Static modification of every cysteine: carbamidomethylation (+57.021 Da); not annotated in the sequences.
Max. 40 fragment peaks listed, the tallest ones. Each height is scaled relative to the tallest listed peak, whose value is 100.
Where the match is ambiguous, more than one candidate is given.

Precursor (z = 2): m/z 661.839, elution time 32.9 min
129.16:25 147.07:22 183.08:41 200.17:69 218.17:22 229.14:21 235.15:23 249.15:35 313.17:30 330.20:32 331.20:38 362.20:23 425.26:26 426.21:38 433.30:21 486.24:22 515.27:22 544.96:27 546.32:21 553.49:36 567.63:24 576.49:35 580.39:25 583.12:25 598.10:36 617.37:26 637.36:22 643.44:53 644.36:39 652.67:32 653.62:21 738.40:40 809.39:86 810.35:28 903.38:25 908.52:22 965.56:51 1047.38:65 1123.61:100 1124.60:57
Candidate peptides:
1) AQGTGVATFQSQK 99%
Theoretical neutral mass: 1321.6626 Da
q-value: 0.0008
Measured neutral mass: 1321.663 Da
Order taken from the database: A1-Q2, G3-T4, F9-Q10, S11-Q12
Fragment ions:
129.16,y1-H2O
147.07,y1
183.08,b2-NH3
200.17,b2
229.14,a3
330.20,a4
362.20,y3
617.37,y12-H2O++
637.36,y5
652.67,parent-H2O++
738.40,y6
809.39,y7
810.35,y7 iso1
908.52,y8
965.56,y9
1123.61,y11
1124.60,y11 iso1

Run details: Digestion of the proteins employed trypsin. Mass spectrometer: Orbitrap Fusion. Fragmentation method: HCD. Low-resolution MS/MS; allow 0.5 m/z on fragment masses.